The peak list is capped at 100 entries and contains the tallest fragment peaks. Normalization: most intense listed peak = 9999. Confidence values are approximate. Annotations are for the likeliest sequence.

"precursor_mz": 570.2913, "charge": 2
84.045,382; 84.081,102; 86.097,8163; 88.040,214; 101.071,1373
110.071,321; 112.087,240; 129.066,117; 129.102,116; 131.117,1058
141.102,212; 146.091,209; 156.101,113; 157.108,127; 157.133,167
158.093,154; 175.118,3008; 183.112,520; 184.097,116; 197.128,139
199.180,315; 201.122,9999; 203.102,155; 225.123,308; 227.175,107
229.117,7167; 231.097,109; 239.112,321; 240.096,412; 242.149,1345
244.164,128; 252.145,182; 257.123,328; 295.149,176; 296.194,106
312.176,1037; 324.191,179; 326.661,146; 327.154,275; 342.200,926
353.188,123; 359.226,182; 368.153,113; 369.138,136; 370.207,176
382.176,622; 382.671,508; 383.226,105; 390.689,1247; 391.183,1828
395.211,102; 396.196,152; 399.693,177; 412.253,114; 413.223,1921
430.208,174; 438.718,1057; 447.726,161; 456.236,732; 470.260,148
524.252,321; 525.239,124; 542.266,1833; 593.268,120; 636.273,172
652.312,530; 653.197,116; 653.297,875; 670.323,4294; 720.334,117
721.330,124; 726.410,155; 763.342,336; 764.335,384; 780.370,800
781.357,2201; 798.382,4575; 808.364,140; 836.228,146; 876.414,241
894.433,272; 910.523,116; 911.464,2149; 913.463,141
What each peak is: immonium E-H2O 84.045 | immonium L/I 86.097 | a1 88.040 | immonium Q 101.071 | immonium H 110.071 | immonium R-NH3 112.087 | y1-H2O 157.108 | y1-NH3 158.093 | y1 175.118 | int LL-CO 199.180 | a2 201.122 | int ET-CO 203.102 | int LL 227.175 | b2 229.117 | int ET 231.097 | int TH 239.112 | int LQ 242.149 | int QQ 257.123 | y2-NH3 295.149 | y2 312.176 | b3-H2O 324.191 | y5-H2O^2 326.661 | y5-NH3^2 327.154 | b3 342.200 | int ETH 368.153 | int LQQ 370.207 | y6-H2O^2 390.689 | y6-NH3^2 391.183 | y3-H2O 395.211 | y3-NH3 396.196 | y6^2 399.693 | y3 413.223 | y7-NH3^2 447.726 | y7^2 456.236 | b4 470.260 | y4-H2O 524.252 | y4-NH3 525.239 | y4 542.266 | y5-H2O 652.312 | y5-NH3 653.297 | y5 670.323 | y6-H2O 780.370 | y6-NH3 781.357 | y6 798.382 | y7-NH3 894.433 | y7 911.464
Top hit: DLLQQETHR
Assignment confidence: very strong, 99%
Monoisotopic mass: 1138.5731 Da | Mass error: -4.4 ppm | Matched intensity: 87% | Bonds covered: 7 of 8 | Protein match: Putative octaheme cytochrome c (NITMOv2_1281, A0A0K2GA08) | Position in protein: 437-445 | Protein's organism: Nitrospira moscoviensis | Residues the ladder does not order: D1-L2

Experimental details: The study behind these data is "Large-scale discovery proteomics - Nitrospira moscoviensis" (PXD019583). Sample: Nitrospira moscoviensis. Conditions of this sample: run type: fraction series; strain: M-1; genome: NZ_CP011801.1; material: cells; medium: NOB mineral salts medium with nitrite; setting: membrane bioreactor, steady state; extract: soluble protein fraction, high pH reversed-phase fractionated; fraction: high pH fraction 2. The digest was prepared with trypsin. Instrument for these spectra: Q Exactive.